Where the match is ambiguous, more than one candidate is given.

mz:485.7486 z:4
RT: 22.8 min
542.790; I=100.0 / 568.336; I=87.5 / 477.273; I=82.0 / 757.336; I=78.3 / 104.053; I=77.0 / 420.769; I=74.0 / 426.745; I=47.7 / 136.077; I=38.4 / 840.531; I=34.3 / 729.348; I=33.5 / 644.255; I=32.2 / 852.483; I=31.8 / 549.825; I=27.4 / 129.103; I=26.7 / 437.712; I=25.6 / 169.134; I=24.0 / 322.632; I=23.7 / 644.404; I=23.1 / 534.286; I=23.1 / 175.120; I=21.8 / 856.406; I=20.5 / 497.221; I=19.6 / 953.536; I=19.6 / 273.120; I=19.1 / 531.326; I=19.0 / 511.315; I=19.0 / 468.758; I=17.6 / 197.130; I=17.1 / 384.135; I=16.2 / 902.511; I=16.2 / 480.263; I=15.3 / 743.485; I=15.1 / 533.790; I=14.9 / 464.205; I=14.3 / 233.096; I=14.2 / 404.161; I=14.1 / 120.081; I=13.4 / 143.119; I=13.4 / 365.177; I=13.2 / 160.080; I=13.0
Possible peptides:
  YPHMDIVMTGNIGAHRK (confidence 0.90)
Molecular formula: C84H134N26O23S2
Share of listed intensity explained: 69%
Peak labels: 104.053 (imm. M), 129.103 (y1-H2O), 136.077 (imm. Y), 233.096 (MT internal), 273.120 (TGN internal), 322.632 (b5^2+), 384.135 (HMD internal), 404.161 (MTGN internal), 426.745 (y8^2+), 468.758 (y9-NH3^2+), 477.273 (y9^2+), 497.221 (HMDI internal), 511.315 (y4), 533.790 (y10-H2O^2+), 534.286 (y10-NH3^2+), 542.790 (y10^2+), 568.336 (y5), 644.255 (b5), 729.348 (a6), 757.336 (b6), 852.483 (y8), 856.406 (b7), 953.536 (y9)

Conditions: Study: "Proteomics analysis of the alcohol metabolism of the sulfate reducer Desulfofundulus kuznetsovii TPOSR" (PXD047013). Sampled organism(s): Desulfofundulus sp. TPOSR. Recorded for this sample: strain: TPOSR (DSM 110707); genome: GCF_011393055.1; material: cells; treatment: lactate (20 mM) as electron donor; time: mid-exponential phase. The protease used was trypsin. Mass spectrometer: Orbitrap Exploris 480. Fragmentation method: HCD.